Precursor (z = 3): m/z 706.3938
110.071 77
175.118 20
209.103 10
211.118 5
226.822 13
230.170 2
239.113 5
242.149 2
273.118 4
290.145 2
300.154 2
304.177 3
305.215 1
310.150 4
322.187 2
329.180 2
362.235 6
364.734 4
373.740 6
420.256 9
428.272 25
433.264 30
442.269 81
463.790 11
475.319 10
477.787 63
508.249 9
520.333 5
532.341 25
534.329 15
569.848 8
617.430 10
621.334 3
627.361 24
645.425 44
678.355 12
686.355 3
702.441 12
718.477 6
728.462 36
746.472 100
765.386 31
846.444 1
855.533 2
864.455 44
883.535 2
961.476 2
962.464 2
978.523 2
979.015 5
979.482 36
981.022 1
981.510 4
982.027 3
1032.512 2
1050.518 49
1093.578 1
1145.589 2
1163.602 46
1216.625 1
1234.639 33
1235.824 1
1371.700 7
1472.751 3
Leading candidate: [+304.2071]-GIGLTHALADVSGLAFDR, firm
Calculated mass: 2116.1601 Da | Backbone bonds with an ion: 16 of 17 | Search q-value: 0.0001 | Observed mass: 2116.160 Da
Explained peaks:
110.071 77 Imm-H
175.118 20 y1
209.103 10 int(HA)
211.118 5 int(TH-CO)
226.822 13 unknown
230.170 2 unknown
239.113 5 int(TH)
242.149 2 int(GLA)
273.118 4 y2-NH3
290.145 2 y2
300.154 2 int(LAD)
304.177 3 unknown
305.215 1 tag ion
310.150 4 int(THA)
322.187 2 int(HAL)
329.180 2 int(SGLA)
362.235 6 b1
364.734 4 unknown
373.740 6 unknown
420.256 9 unknown
428.272 25 unknown
433.264 30 b6-H2O++
442.269 81 b6++
463.790 11 unknown
475.319 10 b2
477.787 63 b7++
508.249 9 y4
520.333 5 unknown
532.341 25 b3
534.329 15 b8++
569.848 8 b9++
617.430 10 a4
621.334 3 y5
627.361 24 b10++
645.425 44 b4
678.355 12 y6
686.355 3 y13++
702.441 12 unknown
718.477 6 a5
728.462 36 b5-H2O
746.472 100 b5
765.386 31 y7
846.444 1 y8-H2O
855.533 2 a6
864.455 44 y8
883.535 2 b6
961.476 2 y9-H2O
962.464 2 y9-NH3
978.523 2 unknown
979.015 5 unknown
979.482 36 y9
981.022 1 unknown
981.510 4 unknown
982.027 3 unknown
1032.512 2 y10-H2O
1050.518 49 y10
1093.578 1 unknown
1145.589 2 y11-H2O
1163.602 46 y11
1216.625 1 y12-H2O
1234.639 33 y12
1235.824 1 unknown
1371.700 7 y13
1472.751 3 y14

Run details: The protein sample was treated with trypsin for digestion. MS/MS acquired on Orbitrap Fusion Lumos.